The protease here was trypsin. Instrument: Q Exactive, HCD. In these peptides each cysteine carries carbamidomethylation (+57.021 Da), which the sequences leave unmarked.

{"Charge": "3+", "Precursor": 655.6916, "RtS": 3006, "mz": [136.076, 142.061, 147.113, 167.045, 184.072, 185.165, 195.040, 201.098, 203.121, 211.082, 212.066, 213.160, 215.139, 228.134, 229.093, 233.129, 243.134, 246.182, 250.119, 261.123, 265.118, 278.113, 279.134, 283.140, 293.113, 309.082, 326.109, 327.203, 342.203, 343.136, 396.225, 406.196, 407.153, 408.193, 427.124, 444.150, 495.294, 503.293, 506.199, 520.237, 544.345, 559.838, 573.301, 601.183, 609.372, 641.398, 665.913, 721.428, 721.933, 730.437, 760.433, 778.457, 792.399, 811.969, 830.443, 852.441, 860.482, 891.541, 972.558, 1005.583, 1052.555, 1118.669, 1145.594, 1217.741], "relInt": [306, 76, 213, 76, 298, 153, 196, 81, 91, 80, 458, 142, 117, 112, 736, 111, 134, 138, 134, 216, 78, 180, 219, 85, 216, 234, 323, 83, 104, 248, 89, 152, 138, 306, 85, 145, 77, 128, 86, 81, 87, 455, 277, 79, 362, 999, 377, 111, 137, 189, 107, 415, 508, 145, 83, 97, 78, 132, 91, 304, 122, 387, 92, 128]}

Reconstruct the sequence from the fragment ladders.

Neutral precursor mass: 1964.053 Da, from m/z 655.6916 at charge 3+.

In the y series, reading runs from the C-terminus and begins at water plus a proton (19.018):
y1 147.113: +128.095 = K
y2 246.182: +99.069 = V
y(n) 544.345: +298.163 = unidentified residues
y(n) 641.398: +97.053 = P
y(n) 778.457: +137.059 = H
y(n) 891.541: +113.084 = L/I
y(n) 1005.583: +114.042 = N
y(n) 1118.669: +113.086 = L/I
y(n) 1217.741: +99.072 = V
Taking the last y ion from MH+ leaves 747.32 = unidentified residues

From the N-terminus, the b series, with one proton (1.007) as its origin:
b2 229.093: +228.086 = a gap that may be M + P, or N + N (this step gives no order)
b3 343.136: +114.043 = N
b4 506.199: +163.063 = Y

Between the cleavages of b 506.199 and y 1217.741, by the precursor mass: 242.13 = a gap that may be E + L/I, or K + N (this step gives no order)

These steps get as far as <gap 228.086>NY<gap 242.13>VLNLHP<gap 298.163>VK, leaving the gaps open. Leu and Ile weigh the same, so both are written L.

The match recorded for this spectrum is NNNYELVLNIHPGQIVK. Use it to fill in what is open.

- NN: calculated 228.086, observed 228.086
- EL: calculated 242.127, observed 242.13
- GQI: calculated 298.164, observed 298.163
Whole peptide: calculated 1964.048 Da, measured 1964.053.

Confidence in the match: 99%
Fragment matches: 641.398 is y6, 229.093 is b2, 212.066 is b2-NH3, 559.838 is y10^2+, 778.457 is y7, 1118.669 is y10, 665.913 is y12^2+, 609.372 is y11^2+, 326.109 is b3-NH3, 136.076 is immonium Y, 1005.583 is y9, 343.136 is b3, 293.113 is internal YE, 147.113 is y1, 730.437 is y13^2+, 278.113 is internal NY, 185.165 is internal LV-CO, 406.196 is internal YEL, 811.969 is y14^2+, 213.160 is internal LV, 246.182 is y2, 721.933 is y13-H2O^2+ isotope, 243.134 is internal EL, 250.119 is internal NY-CO, 891.541 is y8, 503.293 is y9^2+, 1217.741 is y11, 215.139 is internal EL-CO, 228.134 is internal LN, 721.428 is y13-H2O^2+, 342.203 is internal ELV, 396.225 is internal PGQI, 544.345 is y5, 506.199 is b4, 283.140 is internal PGQ, 327.203 is internal VLN, 201.098 is a2, 520.237 is internal NYEL, 211.082 is b2-H2O, 265.118 is internal YE-CO, 860.482 is y15-NH3^2+, 495.294 is internal PGQIV